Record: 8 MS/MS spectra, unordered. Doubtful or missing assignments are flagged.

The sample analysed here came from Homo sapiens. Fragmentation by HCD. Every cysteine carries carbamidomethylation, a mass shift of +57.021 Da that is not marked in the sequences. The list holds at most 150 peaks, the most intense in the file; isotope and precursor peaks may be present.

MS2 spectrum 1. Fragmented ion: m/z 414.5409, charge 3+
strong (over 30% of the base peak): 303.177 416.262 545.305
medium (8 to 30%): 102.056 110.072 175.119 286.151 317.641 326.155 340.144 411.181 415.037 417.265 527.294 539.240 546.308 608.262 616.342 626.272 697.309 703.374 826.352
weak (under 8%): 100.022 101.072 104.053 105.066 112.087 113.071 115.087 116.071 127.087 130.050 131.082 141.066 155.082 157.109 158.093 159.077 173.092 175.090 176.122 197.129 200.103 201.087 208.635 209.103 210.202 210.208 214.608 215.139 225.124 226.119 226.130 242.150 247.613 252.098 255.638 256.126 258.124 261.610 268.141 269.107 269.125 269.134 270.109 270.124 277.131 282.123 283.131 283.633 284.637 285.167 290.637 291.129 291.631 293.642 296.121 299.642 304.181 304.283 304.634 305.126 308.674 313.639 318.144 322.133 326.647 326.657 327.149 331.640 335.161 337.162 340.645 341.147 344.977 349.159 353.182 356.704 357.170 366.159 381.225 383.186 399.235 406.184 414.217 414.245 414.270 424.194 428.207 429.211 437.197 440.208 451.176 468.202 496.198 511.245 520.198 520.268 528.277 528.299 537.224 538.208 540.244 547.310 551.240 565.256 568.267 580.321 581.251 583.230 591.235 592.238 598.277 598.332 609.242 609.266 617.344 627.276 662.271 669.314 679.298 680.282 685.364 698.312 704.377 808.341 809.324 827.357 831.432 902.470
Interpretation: AMHAQSAELQR 0.99
Mods: none
Precursor mass error: +2.1 ppm
Bond coverage: 9 of 10
Order taken from the database: A1-M2
Annotation:
101.072 imm Q
102.056 imm E
104.053 imm M
110.072 imm H
112.087 imm R-NH3
131.082 internal SA-CO
141.066 internal SA-H2O
157.109 y1-H2O
158.093 y1-NH3
159.077 internal SA
173.092 internal AE-CO
175.090 a2
175.119 y1
176.122 y1 isotope
200.103 internal AQ
201.087 internal AE
208.635 y3++
209.103 internal HA
242.150 internal LQ
261.610 b5-NH3++
269.107 internal MH
270.109 internal MH isotope
270.124 b5++
285.167 y2-H2O
286.151 y2-NH3
303.177 y2
304.181 y2 isotope
304.634 b6-H2O++
305.126 b6-NH3++
308.674 y5++
313.639 b6++
322.133 b3-H2O
337.162 internal HAQ
340.144 b3
341.147 b3 isotope
349.159 b7++
383.186 a4
399.235 y3-NH3
411.181 b4
416.262 y3
417.265 y3 isotope
424.194 internal HAQS
468.202 internal MHAQ
511.245 a5
520.268 y9++
527.294 y4-H2O
528.277 y4-NH3
528.299 y4-H2O isotope
539.240 b5
540.244 b5 isotope
545.305 y4
546.308 y4 isotope
547.310 y4 2nd isotope
598.277 a6
598.332 y5-H2O
608.262 b6-H2O
609.242 b6-NH3
609.266 b6-H2O isotope
616.342 y5
617.344 y5 isotope
626.272 b6
627.276 b6 isotope
669.314 a7
679.298 b7-H2O
680.282 b7-NH3
685.364 y6-H2O
697.309 b7
698.312 b7 isotope
703.374 y6
704.377 y6 isotope
808.341 b8-H2O
809.324 b8-NH3
826.352 b8
827.357 b8 isotope
831.432 y7
902.470 y8

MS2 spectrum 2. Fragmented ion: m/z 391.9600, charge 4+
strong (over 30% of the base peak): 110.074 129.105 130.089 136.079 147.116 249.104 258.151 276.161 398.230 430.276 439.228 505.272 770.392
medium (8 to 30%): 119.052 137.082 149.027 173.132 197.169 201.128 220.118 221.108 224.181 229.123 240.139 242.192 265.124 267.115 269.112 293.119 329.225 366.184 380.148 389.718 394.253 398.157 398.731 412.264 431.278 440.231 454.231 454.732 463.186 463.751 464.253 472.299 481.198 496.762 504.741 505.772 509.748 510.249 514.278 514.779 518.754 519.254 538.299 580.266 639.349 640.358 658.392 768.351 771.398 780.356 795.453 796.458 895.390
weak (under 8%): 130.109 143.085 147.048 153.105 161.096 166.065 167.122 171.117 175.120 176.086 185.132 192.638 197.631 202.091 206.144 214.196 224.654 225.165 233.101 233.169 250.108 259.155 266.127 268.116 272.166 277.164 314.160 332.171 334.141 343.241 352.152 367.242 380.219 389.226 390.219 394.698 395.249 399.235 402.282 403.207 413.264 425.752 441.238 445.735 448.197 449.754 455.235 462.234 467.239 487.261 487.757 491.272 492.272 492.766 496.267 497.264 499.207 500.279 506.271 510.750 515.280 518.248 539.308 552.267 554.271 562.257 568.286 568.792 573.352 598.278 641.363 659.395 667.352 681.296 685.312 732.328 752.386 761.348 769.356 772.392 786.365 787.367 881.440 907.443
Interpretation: KLSTVEHMTVYEK 0.60 / none of these 0.40
Annotation:
110.074 imm H
568.286 y9++
907.443 y7

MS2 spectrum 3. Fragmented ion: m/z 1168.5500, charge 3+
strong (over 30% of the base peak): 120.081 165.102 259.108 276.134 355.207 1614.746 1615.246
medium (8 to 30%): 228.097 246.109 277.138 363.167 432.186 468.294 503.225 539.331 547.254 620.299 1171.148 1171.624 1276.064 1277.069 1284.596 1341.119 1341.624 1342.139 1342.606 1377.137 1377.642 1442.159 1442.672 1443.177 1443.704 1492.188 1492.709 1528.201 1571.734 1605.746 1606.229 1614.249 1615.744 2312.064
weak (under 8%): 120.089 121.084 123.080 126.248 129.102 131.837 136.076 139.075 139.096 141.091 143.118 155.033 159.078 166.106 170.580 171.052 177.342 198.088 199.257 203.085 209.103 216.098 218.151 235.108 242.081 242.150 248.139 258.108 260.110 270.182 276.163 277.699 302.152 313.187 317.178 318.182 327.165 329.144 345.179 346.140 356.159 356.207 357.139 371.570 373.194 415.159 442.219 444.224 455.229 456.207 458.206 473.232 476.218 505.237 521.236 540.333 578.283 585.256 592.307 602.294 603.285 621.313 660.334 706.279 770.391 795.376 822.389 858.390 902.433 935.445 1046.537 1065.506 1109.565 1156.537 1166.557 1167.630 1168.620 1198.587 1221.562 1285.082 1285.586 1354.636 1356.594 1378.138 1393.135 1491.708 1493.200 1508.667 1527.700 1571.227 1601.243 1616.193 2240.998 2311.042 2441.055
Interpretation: FQSSAVMALQEACESYLVGLFEDTNLCVIHA at M+1 0.45 / FQSSAVMALQEACESYLVGLFEDTN(deam)LCVIHA 0.15 / none of these 0.40
Annotation for the first candidate:
120.081 imm F
121.084 imm F isotope
136.076 imm Y
159.078 internal SA
198.088 internal QS-H2O
203.085 internal MA
209.103 y2-H2O
216.098 internal QS
228.097 internal SSA-H2O
242.150 internal LQ
246.109 internal SSA
248.139 a2
258.108 internal QE
259.108 b2-NH3
260.110 b2-NH3 isotope
270.182 internal LVG
276.134 b2
277.138 b2 isotope
302.152 internal AVM
313.187 internal ALQ
318.182 internal GLF
329.144 internal QEA
345.179 internal SSAV
346.140 b3-NH3
363.167 b3
432.186 b4-H2O
444.224 internal MALQ
455.229 y8-H2O++
503.225 b5-H2O
521.236 b5
592.307 a6
602.294 b6-H2O
603.285 b6-NH3
620.299 b6
822.389 b8
1276.064 y22-NH3++
1284.596 y22++
1341.119 y23++
1341.624 y23++ isotope
1442.159 y25++
1442.672 y25++ isotope
1443.177 y25++ 2nd isotope
1491.708 y26++
1605.746 y29-NH3++
1614.249 y29++
1614.746 y29++ isotope
1615.246 y29++ 2nd isotope
1615.744 y29++ 3rd isotope
2311.042 y20
2312.064 y20 isotope

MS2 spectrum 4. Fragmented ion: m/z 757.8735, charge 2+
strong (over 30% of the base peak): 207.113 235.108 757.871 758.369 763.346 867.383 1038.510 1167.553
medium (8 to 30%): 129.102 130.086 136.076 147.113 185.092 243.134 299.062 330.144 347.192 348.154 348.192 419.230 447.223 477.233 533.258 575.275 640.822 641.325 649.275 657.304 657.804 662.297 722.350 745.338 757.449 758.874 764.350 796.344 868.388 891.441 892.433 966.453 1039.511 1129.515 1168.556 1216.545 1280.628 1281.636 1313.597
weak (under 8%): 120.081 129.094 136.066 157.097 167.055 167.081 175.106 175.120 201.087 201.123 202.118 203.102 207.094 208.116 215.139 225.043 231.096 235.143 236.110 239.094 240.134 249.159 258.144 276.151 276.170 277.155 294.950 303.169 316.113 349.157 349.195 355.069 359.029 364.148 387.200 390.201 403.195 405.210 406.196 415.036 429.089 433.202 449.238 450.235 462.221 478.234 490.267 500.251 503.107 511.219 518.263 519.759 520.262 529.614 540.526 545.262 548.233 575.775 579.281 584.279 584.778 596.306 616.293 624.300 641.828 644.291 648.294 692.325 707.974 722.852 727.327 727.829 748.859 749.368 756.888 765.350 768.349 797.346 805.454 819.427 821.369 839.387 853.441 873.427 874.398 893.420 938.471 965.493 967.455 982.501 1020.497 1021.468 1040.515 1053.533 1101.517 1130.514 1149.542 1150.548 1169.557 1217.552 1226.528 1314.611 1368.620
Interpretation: AYIEFKTEADAEK 0.99
Mods: none
Precursor mass error: +1.6 ppm
Bond coverage: 11 of 12
Protein match: Nucleolin (NCL, P19338)
Order taken from the database: A11-E12
Annotation:
120.081 imm F
129.102 y1-H2O
130.086 y1-NH3
136.076 imm Y
147.113 y1
201.087 internal EA
203.102 internal TE-CO
207.113 a2
208.116 a2 isotope
215.139 internal IE-CO
231.096 internal TE
235.108 b2
236.110 b2 isotope
243.134 internal IE
249.159 internal YI-CO
258.144 y2-H2O
276.170 internal FK
277.155 internal YI
316.113 internal EAD
347.192 y3
387.200 internal EFK-H2O
390.201 internal IEF
405.210 internal EFK
406.196 internal YIE
449.238 a4
462.221 y4
477.233 b4
478.234 b4 isotope
518.263 b9-H2O++
519.759 y9++
520.262 y9++ isotope
533.258 y5
575.275 y10-H2O++
575.775 y10-H2O++ isotope
584.279 y10++
584.778 y10++ isotope
596.306 a5
624.300 b5
640.822 y11++
641.325 y11++ isotope
641.828 y11++ 2nd isotope
644.291 y6-H2O
662.297 y6
722.350 y12++
722.852 y12++ isotope
745.338 y7-H2O
748.859 precursor-H2O++
757.871 precursor++
758.369 precursor++ isotope
758.874 precursor++ 2nd isotope
763.346 y7
764.350 y7 isotope
765.350 y7 2nd isotope
853.441 b7
873.427 y8-H2O
891.441 y8
1020.497 y9-H2O
1038.510 y9
1039.511 y9 isotope
1040.515 y9 2nd isotope
1053.533 b9
1149.542 y10-H2O
1150.548 y10-H2O isotope
1167.553 y10
1168.556 y10 isotope
1169.557 y10 2nd isotope
1280.628 y11
1281.636 y11 isotope
1368.620 b12

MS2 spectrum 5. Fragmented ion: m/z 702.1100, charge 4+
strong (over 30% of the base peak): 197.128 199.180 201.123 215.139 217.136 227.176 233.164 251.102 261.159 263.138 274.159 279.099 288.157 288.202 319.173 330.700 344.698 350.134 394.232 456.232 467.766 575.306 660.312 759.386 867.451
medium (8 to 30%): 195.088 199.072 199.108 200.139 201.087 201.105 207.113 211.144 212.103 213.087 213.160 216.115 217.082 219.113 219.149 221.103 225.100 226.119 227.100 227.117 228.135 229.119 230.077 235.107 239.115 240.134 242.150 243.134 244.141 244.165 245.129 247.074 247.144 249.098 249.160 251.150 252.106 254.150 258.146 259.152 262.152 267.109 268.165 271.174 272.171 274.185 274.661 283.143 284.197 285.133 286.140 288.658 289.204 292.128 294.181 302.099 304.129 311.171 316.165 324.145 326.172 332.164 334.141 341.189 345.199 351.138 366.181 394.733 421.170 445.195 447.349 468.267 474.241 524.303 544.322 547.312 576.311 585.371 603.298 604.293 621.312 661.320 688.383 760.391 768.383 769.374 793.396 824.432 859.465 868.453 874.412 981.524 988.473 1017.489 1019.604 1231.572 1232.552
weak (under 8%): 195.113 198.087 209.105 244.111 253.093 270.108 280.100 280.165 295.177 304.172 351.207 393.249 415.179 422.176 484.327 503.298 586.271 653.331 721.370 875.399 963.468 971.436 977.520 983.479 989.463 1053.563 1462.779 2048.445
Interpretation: SRPPHLVFLLADDLGWNDVGFHGSR 0.99
Mods: none
Precursor mass error: -1.3 ppm
Bond coverage: 16 of 24
Protein match: Arylsulfatase B (ARSB, P15848)
Order taken from the database: S1-R2, P4-H5, L10-L14, G15-W16, S24-R25
Annotation:
227.117 b2-NH3
244.141 b2
245.129 y2-NH3
262.152 y2
286.140 internal DLG
288.157 b5++
288.658 b5++ isotope
302.099 internal ADD
319.173 y3
341.189 b3
344.698 b6++
345.199 b6++ isotope
394.232 b7++
394.733 b7++ isotope
415.179 internal LADD
456.232 y4
467.766 b8++
468.267 b8++ isotope
524.303 b9++
544.322 internal PPHLV
547.312 a5
575.306 b5
576.311 b5 isotope
586.271 y5-NH3
603.298 y5
660.312 y6
661.320 y6 isotope
688.383 b6
759.386 y7
760.391 y7 isotope
874.412 y8
971.436 y9-NH3
988.473 y9
1231.572 y11

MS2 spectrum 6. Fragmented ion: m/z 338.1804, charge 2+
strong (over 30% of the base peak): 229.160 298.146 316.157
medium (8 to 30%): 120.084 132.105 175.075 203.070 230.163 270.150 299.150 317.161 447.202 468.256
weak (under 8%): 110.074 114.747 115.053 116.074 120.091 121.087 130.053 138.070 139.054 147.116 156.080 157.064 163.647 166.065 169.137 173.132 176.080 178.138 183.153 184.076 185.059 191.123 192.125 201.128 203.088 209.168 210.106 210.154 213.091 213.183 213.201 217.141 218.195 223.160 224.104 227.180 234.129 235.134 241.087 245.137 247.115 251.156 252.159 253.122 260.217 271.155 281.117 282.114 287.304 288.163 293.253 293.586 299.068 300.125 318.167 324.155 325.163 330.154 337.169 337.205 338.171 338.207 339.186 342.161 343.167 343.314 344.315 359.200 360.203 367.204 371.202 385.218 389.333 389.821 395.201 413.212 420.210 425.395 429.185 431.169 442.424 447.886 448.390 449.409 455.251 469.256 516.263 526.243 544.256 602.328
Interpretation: MPMLAL 0.60 / none of these 0.40
Annotation:
516.263 a5
526.243 b5-H2O
544.256 b5

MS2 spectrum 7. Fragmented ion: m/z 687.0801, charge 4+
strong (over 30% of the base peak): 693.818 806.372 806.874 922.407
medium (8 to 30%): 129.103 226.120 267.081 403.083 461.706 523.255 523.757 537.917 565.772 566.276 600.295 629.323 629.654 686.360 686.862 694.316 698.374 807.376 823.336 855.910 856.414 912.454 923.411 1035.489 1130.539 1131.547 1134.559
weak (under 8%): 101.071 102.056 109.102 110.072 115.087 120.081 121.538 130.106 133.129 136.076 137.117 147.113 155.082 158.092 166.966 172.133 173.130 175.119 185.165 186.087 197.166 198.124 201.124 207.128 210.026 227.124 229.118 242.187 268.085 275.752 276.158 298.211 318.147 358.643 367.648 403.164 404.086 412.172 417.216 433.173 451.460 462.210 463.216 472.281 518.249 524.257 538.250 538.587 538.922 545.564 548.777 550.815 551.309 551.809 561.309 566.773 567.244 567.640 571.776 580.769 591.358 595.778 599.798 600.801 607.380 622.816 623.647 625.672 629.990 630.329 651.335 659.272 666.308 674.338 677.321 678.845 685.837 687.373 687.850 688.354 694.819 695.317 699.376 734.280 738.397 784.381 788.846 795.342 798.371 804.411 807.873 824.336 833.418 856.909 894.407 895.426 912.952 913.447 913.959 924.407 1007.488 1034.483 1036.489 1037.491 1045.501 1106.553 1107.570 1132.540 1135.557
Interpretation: RSCSSSSAVIVPQPEDPDRANTSER 0.90
Mods: only the fixed ones
Precursor mass error: +4.7 ppm
Bond coverage: 10 of 24
Protein match: E3 ubiquitin-protein ligase TRIP12 (TRIP12, Q14669)
Order taken from the database: R1-A8, P12-Q13, P14-E15, P17-D18, A20-E24
Annotation:
101.071 imm Q
102.056 imm E
158.092 y1-NH3
175.119 y1
186.087 internal AN
198.124 internal PQ-CO
226.120 internal PQ
227.124 internal PQ isotope
367.648 b7-H2O++
403.164 b8-H2O++
412.172 b8++
417.216 y7++
461.706 b9++
462.210 b9++ isotope
518.249 b10++
523.255 y9++
523.757 y9++ isotope
524.257 y9++ 2nd isotope
537.917 y14+++
538.250 y14+++ isotope
538.587 y14+++ 2nd isotope
538.922 y14+++ 3rd isotope
567.244 internal PQPED
580.769 y10++
677.321 y6
693.818 y12++
694.316 y12++ isotope
694.819 y12++ 2nd isotope
695.317 y12++ 3rd isotope
784.381 b15-H2O++
795.342 a8
806.372 y14++
806.874 y14++ isotope
807.376 y14++ 2nd isotope
807.873 y14++ 3rd isotope
823.336 b8
824.336 b8 isotope
833.418 y7
855.910 y15++
856.414 y15++ isotope
856.909 y15++ 2nd isotope
894.407 a9
912.454 y16++
912.952 y16++ isotope
913.447 y16++ 2nd isotope
922.407 b9
923.411 b9 isotope
924.407 b9 2nd isotope
1035.489 b10
1036.489 b10 isotope
1037.491 b10 2nd isotope
1045.501 y9
1134.559 b11
1135.557 b11 isotope

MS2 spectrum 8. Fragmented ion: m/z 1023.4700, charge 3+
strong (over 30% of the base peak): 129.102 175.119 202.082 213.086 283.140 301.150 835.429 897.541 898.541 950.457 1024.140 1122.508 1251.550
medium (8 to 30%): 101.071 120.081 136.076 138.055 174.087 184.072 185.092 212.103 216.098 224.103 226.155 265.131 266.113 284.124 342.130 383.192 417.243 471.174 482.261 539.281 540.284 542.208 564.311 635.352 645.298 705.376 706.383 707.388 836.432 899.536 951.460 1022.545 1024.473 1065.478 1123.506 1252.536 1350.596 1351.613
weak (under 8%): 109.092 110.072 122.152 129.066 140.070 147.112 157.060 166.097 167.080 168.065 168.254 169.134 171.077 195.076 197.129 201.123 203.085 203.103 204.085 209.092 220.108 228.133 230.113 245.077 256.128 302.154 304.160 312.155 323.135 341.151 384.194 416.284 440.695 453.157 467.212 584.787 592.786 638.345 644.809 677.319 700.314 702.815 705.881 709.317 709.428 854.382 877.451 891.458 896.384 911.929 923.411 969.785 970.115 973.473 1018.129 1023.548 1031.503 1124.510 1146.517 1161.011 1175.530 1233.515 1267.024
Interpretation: NSVPDEEAKTTTTNTQVEGDDEAAFLER at M+1 0.65 / NSVPDEEAKTTTTN(deam)TQVEGDDEAAFLER 0.15 / NSVPDEEAKTTTTNTQ(deam)VEGDDEAAFLER 0.05
Protein match: Caldesmon (CALD1, Q05682)
Annotation for the first candidate:
101.071 imm Q
120.081 imm F
169.134 internal VP-CO
174.087 a2
175.119 y1
184.072 b2-H2O
185.092 internal PD-CO
197.129 internal VP
202.082 b2
203.085 b2 isotope
203.103 internal TT
212.103 internal TQ-H2O
213.086 internal PD
216.098 internal TN
228.133 internal QV
230.113 internal TQ
245.077 internal DE
283.140 b3-H2O
284.124 b3-NH3
301.150 b3
302.154 b3 isotope
304.160 y2
312.155 internal VPD
342.130 internal PDE
417.243 y3
467.212 y8-NH3++
471.174 internal PDEE
542.208 internal PDEEA
564.311 y4
635.352 y5
706.383 y6
707.388 y6 isotope
835.429 y7
836.432 y7 isotope
950.457 y8
951.460 y8 isotope
1065.478 y9
1122.508 y10
1123.506 y10 isotope
1124.510 y10 2nd isotope
1233.515 y11-H2O
1251.550 y11
1252.536 b24++
1350.596 y12